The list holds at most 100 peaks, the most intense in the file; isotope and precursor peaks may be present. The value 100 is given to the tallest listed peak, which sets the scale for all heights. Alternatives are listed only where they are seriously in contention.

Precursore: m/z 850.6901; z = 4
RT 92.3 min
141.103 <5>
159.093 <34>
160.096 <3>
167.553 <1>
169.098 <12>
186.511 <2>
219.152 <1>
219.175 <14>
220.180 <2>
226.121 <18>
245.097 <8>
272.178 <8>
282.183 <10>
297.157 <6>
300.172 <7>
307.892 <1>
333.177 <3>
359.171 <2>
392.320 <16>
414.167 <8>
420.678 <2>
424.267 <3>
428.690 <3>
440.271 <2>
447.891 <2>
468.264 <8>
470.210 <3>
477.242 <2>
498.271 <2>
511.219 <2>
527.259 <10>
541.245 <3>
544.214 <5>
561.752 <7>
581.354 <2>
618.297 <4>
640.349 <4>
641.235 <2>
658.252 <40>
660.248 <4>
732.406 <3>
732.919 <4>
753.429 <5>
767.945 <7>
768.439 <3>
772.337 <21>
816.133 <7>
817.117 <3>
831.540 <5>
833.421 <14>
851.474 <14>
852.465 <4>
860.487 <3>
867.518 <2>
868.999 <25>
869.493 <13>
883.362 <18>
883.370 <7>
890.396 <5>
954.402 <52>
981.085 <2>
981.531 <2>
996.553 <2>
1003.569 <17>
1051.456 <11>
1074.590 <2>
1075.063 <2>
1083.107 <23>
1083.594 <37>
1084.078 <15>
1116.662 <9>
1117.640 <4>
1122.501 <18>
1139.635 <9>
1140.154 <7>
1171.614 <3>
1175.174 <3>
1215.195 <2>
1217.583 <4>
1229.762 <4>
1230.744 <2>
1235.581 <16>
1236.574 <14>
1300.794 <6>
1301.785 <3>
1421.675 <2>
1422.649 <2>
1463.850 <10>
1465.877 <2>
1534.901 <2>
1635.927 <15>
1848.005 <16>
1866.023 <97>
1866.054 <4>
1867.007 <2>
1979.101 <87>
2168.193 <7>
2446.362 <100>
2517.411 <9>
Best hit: NPSDPM[Oxidation]PQAPALWIETTAYALLHLLLH[Carbamidomethyl]EGK
Confidence: 70%
Other contenders: PNSDPM[Oxidation]PQAPALWIETTAYALLHLLLH[Carbamidomethyl]EGK (confidence 10%); NPSDP[Oxidation]MPQAPALWIETTAYALLHLLLH[Carbamidomethyl]EGK (confidence 5%)
Measured neutral mass: 3398.731 Da
Explained peaks (top candidate): {"141.103": "internal AP-CO", "159.093": "imm W", "160.096": "imm W+i", "169.098": "internal AP", "226.121": "internal PQ", "245.097": "internal PM[Oxidation]", "272.178": "internal LW-CO", "282.183": "internal PAL", "297.157": "internal PQA", "300.172": "internal LW", "333.177": "y3", "414.167": "b4", "468.264": "internal PALW", "470.210": "internal PM[Oxidation]PQ", "511.219": "b5", "527.259": "y4", "541.245": "internal PM[Oxidation]PQA", "544.214": "internal PSDPM[Oxidation]", "640.349": "y5", "641.235": "b6-NH3", "658.252": "b6", "753.429": "y6", "767.945": "y13^2", "816.133": "y21^3", "860.487": "y15-NH3^2", "868.999": "y15^2", "869.493": "y15^2+i", "883.362": "b8", "954.402": "b9", "981.531": "y17-NH3^2", "1003.569": "y8", "1051.456": "b10", "1074.590": "y18-NH3^2", "1083.107": "y18^2", "1116.662": "y9", "1122.501": "b11", "1139.635": "y19^2", "1175.174": "y20^2", "1215.195": "y21-NH3^2", "1217.583": "b12-H2O", "1229.762": "y10", "1235.581": "b12", "1236.574": "b12+i", "1300.794": "y11", "1421.675": "b13", "1463.850": "y12", "1534.901": "y13", "1635.927": "y14", "1848.005": "y16-H2O", "1866.023": "y16", "1979.101": "y17", "2446.362": "y21", "2517.411": "y22"}

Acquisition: The sample originates from Homo sapiens. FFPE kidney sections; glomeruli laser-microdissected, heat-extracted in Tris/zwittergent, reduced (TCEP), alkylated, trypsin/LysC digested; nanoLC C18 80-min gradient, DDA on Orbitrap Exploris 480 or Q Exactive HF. Digestion: trypsin.